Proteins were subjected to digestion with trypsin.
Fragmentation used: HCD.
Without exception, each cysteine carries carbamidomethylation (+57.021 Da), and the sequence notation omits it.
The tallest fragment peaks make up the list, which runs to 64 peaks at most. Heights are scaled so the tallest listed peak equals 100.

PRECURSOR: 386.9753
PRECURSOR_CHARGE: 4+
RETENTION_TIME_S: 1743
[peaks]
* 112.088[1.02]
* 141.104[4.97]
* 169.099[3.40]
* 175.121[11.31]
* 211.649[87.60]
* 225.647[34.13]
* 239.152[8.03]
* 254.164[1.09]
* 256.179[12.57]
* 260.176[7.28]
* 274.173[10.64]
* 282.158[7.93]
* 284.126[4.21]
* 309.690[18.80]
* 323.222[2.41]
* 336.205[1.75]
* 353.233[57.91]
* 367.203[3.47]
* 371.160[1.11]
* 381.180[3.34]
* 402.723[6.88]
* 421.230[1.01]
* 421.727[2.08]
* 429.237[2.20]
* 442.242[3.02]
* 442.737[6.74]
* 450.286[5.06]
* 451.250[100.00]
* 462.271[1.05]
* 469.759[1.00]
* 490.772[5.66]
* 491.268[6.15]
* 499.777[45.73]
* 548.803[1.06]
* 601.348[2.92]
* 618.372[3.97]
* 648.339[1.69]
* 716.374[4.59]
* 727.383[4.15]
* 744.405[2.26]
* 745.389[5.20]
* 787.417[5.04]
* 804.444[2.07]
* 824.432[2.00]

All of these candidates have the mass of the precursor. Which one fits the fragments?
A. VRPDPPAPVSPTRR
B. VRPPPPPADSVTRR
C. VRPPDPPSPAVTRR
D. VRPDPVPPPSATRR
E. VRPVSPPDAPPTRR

Candidate B.

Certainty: 99%
Peak identities: y8(2+) at 451.250, b3 at 353.233, y9(2+) at 499.777, b4(2+) at 225.647, y5(2+) at 309.690, b2 at 256.179, y1 at 175.121, b5(2+) at 274.173, b2-17 at 239.152, y7(2+) at 402.723, y8-17(2+) at 442.737, y9-17(2+) at 491.268, y9-18(2+) at 490.772, b4 at 450.286, y7-17 at 787.417, internal-PA-28 at 141.104, y6-17 at 716.374, internal-PAD at 284.126, y5 at 618.372, y6(2+) at 367.203, internal-PA at 169.099, internal-PPAD at 381.180, y8-18(2+) at 442.242, y5-17 at 601.348, y7 at 804.444, b3-17 at 336.205, internal-PADS at 371.160, internal-RP at 254.164, b11-17(2+) at 548.803, imm. R-17 at 112.088